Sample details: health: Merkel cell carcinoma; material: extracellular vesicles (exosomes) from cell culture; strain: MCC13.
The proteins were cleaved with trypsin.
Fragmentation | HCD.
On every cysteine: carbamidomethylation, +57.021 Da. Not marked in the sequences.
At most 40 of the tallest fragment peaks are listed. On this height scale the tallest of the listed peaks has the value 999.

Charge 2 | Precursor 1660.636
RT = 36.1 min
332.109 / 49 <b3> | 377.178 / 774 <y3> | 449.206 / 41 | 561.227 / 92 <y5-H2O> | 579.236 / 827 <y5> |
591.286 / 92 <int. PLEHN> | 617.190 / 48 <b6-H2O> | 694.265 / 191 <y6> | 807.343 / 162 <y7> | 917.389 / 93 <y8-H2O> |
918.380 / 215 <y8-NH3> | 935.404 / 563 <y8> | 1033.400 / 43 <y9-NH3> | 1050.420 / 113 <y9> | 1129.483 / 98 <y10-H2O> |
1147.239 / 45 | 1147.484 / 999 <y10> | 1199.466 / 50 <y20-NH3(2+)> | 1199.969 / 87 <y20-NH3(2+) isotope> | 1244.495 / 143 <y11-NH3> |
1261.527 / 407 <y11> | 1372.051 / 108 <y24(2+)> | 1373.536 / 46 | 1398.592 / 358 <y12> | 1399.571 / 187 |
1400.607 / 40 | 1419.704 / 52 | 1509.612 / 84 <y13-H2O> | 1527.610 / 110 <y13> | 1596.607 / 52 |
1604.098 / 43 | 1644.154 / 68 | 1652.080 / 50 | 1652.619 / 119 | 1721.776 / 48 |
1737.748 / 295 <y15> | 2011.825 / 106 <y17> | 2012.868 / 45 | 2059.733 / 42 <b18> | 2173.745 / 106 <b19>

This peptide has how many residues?
Length: 29 residues.

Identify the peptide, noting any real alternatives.
DTDMDGVGDQCDNCPLEHNPDQLDSDSDR
ID confidence: 0.99
Other candidates: none

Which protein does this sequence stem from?
Thrombospondin-1 (THBS1, P07996), residues 823 to 851.